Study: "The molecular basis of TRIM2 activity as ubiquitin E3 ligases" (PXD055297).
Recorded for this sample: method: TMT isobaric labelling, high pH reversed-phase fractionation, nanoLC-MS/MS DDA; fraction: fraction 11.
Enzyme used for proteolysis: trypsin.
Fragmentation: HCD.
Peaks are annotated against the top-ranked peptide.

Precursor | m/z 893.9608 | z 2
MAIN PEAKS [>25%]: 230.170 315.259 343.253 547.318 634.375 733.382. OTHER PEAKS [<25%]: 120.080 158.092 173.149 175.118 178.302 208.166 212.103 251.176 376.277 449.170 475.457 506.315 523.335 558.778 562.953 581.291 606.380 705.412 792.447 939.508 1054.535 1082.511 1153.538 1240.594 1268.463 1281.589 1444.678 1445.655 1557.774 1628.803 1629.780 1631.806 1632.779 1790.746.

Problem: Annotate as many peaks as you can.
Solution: {"immonium F": 120.080, "y1-NH3": 158.092, "y1": 175.118, "whole tag": 230.170, "a1": 315.259, "b1": 343.253, "b2": 506.315, "y5": 547.318, "a3": 606.380, "b3": 634.375, "b4": 705.412, "y7": 733.382, "b5": 792.447, "b6": 939.508, "b7": 1054.535, "y10": 1082.511, "y11": 1153.538, "b9": 1240.594, "y12": 1281.589, "y13": 1444.678}

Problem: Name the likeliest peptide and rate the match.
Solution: (+229.16)-LYQASFDADSATLR
Est. probability: 0.99

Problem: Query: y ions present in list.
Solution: y1, y5, y7, y10, y11, y12 and y13.

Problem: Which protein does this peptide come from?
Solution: Integrator complex subunit 7 (INTS7, Q9NVH2, Homo sapiens), residues 688 to 701 (other genes whose proteins hold it: 1).

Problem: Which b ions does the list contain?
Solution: b1, b2, b3, b4, b5, b6, b7 and b9.